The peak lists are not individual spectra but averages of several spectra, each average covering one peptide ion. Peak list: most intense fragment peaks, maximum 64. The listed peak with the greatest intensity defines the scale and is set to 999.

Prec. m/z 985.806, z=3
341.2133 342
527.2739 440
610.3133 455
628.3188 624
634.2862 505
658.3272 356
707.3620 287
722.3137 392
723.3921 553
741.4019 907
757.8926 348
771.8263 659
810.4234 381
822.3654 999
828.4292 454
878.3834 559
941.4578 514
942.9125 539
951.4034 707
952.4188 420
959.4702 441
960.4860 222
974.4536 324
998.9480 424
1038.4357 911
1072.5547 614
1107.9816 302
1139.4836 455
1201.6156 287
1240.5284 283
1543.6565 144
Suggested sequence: VIQADTLSMIQGGVTGGSTTSETSC[Carbamidomethyl]EAVR - 99%
Modifications: carbamidomethylation on C25; Explained intensity: 82%; Organism: Zea mays
Identified fragments: y5 (634.2862), y7 (822.3654), y8 (951.4034), y9 (1038.4357), y10 (1139.4836), y11 (1240.5284), y15++ (771.8263), y18++ (878.3834), y20++ (998.9480), y22++ (1107.9816), b3 (341.2133), b5 (527.2739), b6 (628.3188), b7 (741.4019), b8 (828.4292), b9 (959.4702), b10 (1072.5547), b6-H2O (610.3133), b7-H2O (723.3921), b8-H2O (810.4234), b9-H2O (941.4578), y8 13C (952.4188), b9 13C (960.4860)

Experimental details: The specimen is from Zea mays. Peptides were fragmented with CID.